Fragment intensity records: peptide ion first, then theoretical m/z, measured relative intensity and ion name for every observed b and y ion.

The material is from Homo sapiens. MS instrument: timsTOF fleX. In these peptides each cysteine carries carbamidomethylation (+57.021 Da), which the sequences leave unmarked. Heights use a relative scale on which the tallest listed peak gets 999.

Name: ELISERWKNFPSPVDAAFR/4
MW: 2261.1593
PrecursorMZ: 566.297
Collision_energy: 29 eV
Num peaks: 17
322.187 250 y2
388.208 509 y7^2
393.224 201 y3
457.740 323 b7^2
464.262 999 y4
553.785 127 y10^2
572.293 426 b5
579.289 862 y5
652.343 397 b10^2
678.357 377 y6
700.870 407 b11^2
744.386 284 b12^2
775.410 382 y7
792.912 490 b13^2
899.960 279 b15^2
953.982 201 y16^2
959.495 372 y9

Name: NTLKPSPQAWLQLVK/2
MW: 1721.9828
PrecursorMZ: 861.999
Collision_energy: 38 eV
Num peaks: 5
329.182 999 b3
554.330 326 b5
1266.720 166 y11
1364.732 66 b12
1394.815 160 y12

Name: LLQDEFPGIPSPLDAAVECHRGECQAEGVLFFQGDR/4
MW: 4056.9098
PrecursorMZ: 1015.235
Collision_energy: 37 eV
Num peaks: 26
227.175 59 b2
355.234 192 b3
470.261 139 b4
475.226 54 y4
599.304 304 b5
622.294 10 y5
746.372 999 b6
769.363 131 y6
843.425 109 b7
882.447 93 y7
900.446 39 b8
981.515 75 y8
1013.530 262 b9
1038.537 38 y9
1083.484 58 y18^2
1095.530 80 b20^2
1110.583 26 b10
1148.005 57 y19^2
1167.579 62 y10
1197.539 42 y20^2
1197.615 35 b11
1268.576 66 y22^2
1326.090 60 y23^2
1346.628 11 b24^2
1523.201 45 y27^2
1526.706 116 y13

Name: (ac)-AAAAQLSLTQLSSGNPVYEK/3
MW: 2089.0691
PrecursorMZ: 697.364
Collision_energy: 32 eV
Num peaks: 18
256.129 699 b3
327.166 889 b4
439.219 430 y3
455.225 999 b5
538.287 819 y4
568.309 120 b6
635.340 939 y5
655.341 809 b7
749.383 619 y6
806.404 919 y7
869.473 460 b9
882.462 959 y16^2
893.436 490 y8
953.499 909 y18^2
980.468 390 y9
1093.552 120 y10
1221.611 100 y11
1322.659 569 y12

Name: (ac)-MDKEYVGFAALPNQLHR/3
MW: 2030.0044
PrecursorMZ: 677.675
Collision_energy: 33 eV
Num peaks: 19
312.178 322 y2
382.712 363 y6^2
506.726 807 b8^2
542.244 431 b9^2
546.223 424 b4
553.320 390 y4
577.763 568 b10^2
583.825 452 y10^2
667.363 561 y5
764.416 999 y6
808.355 383 b6
865.376 547 b7
877.500 417 y7
948.537 431 y8
1012.444 540 b8
1019.574 356 y9
1083.482 417 b9
1154.519 404 b10
1267.603 376 b11

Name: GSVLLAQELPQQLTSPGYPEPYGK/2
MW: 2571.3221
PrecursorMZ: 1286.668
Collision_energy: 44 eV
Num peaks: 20
357.213 356 b4
464.250 390 y4
470.297 689 b5
541.334 451 b6
593.293 344 y5
669.393 344 b7
690.346 801 y6
798.436 593 b8
853.409 327 y7
911.520 931 b9
1007.483 999 y9
1094.515 260 y10
1136.631 169 b11
1195.563 293 y11
1308.647 339 y12
1377.774 327 b13
1436.706 361 y13
1478.821 299 b14
1565.853 361 b15
1661.817 463 y15

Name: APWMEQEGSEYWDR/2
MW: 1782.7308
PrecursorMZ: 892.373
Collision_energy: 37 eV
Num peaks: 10
355.176 709 b3
615.260 601 b5
743.318 419 b6
768.331 612 y5
872.361 623 b7
912.385 580 y7
1016.414 311 b9
1041.427 107 y8
1298.528 999 y10
1308.520 462 b11

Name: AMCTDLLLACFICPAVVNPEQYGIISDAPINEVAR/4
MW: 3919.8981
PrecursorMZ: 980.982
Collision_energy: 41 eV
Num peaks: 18
399.727 539 y7^2
435.246 337 y8^2
536.275 354 y10^2
649.359 348 y12^2
692.274 342 b6
759.402 202 y14^2
798.447 578 y7
805.358 567 b7
869.484 253 y8
918.442 354 b8
936.479 999 y17^2
989.479 157 b9
1071.543 241 y10
1176.613 230 y22^2
1184.627 112 y11
1256.629 309 y23^2
1313.171 359 y24^2
1409.663 56 b12